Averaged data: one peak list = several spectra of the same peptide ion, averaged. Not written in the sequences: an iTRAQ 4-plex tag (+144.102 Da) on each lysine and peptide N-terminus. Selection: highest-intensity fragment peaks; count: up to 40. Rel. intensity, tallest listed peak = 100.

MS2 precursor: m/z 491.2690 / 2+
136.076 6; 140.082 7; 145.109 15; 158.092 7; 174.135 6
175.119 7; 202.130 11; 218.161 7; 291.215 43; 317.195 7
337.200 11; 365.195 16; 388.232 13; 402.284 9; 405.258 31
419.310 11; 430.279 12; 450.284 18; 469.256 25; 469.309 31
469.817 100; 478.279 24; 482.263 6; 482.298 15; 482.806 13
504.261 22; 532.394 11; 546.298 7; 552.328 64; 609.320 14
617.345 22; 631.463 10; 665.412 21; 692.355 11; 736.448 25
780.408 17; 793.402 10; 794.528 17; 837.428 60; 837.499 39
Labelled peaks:
175.119 y1
504.261 y4
617.345 y5
780.408 y6
202.130 b1
365.195 b2
478.279 b3
609.320 b4
158.092 y1-NH3
692.355 b5-H2O
174.135 a1
337.200 a2
450.284 a3
482.263 precursor-H2O^2
136.076 Imm-Y
145.109 tag ion
Possible identities:
1. GYIMTPR [confident]
Theoretical neutral mass: 980.5235 Da
Explained intensity: 27%
Backbone bonds with an ion: 5 of 6
Residues whose order the peaks leave open: T5-P6

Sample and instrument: The sample material stems from Plasmodium falciparum. The technique used to fragment the peptides was HCD.